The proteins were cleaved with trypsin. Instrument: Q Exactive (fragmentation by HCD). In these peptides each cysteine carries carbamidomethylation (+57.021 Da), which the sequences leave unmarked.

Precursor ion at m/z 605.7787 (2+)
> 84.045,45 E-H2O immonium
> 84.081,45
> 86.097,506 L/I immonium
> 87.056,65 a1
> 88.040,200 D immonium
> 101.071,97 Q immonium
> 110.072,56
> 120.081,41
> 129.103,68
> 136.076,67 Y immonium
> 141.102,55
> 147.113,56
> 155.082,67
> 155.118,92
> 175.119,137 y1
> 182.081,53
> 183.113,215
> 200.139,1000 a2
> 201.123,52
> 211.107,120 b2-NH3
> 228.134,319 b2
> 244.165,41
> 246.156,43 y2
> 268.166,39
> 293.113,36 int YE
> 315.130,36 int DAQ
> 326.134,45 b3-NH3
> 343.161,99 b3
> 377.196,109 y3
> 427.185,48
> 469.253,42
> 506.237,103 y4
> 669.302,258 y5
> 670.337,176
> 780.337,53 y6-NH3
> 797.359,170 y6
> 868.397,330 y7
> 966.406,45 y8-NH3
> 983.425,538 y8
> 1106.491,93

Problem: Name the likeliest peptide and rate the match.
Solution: NLDAQYEMAR
Chance of being right: 0.99
Could also be: nothing close